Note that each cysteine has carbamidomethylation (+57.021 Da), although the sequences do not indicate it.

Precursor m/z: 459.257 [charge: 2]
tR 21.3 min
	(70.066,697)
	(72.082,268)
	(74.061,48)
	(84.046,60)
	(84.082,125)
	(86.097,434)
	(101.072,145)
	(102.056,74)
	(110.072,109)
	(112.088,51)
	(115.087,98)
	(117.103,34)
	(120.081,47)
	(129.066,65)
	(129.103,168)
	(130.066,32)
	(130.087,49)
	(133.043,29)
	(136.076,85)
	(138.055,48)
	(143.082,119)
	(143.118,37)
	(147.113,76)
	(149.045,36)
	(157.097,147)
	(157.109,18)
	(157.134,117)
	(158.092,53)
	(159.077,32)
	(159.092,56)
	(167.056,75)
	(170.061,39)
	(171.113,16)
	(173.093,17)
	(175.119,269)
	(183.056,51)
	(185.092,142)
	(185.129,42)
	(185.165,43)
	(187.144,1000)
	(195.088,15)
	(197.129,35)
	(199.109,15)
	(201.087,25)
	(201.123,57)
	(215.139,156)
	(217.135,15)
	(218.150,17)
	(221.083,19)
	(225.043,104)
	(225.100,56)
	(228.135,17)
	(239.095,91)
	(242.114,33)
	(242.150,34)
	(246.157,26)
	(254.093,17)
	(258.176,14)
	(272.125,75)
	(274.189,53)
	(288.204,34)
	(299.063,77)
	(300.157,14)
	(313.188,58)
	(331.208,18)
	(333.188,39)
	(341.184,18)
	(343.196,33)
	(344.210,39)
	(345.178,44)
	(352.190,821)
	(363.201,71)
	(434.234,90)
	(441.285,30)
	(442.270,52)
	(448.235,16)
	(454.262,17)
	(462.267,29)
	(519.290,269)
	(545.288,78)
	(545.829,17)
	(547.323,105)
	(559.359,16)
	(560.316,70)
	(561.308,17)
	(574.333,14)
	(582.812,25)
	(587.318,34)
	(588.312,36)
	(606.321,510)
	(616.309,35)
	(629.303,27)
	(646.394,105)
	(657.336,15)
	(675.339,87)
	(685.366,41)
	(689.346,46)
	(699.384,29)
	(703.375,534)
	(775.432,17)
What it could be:
1) TLPSGVSTR [confident, 99%]
Modified residues: none
Chemical formula: C38H68N12O14
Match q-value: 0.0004
Organism: Frankia alni
Precursor neutral mass: 916.499 Da
Order not shown by the fragments: T1-L2, S7-T8
Ion assignments: 175.119 y1 | 363.201 y3 | 462.267 y4 | 519.290 y5 | 606.321 y6 | 703.375 y7 | 352.190 y7++ | 215.139 b2 | 157.109 y1-H2O | 158.092 y1-NH3 | 588.312 y6-H2O | 685.366 y7-H2O | 197.129 b2-H2O | 74.061 a1 | 187.144 a2 | 129.103 int(GV-CO) | 157.097 int(GV) | 185.092 int(PS) | 242.114 int(PSG) | 341.184 int(PSGV) | 345.178 int(GVST) | 70.066 immonium P | 72.082 immonium V | 86.097 immonium L/I | 112.088 immonium R-NH3
Likely co-fragmented peptide: AAEVLTASR/2 at m/z 459.25, with 143.082 b2 | 272.125 b3 | 333.188 y3 | 434.234 y4 | 547.323 y5 | 646.394 y6 | 775.432 y7

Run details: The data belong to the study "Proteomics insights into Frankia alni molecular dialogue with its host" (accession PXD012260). Sample source (organism): Frankia alni ACN14a. Sample conditions: strain: ACN14a. The digest was prepared with trypsin. The mass spectrometer used for acquisition was Q Exactive.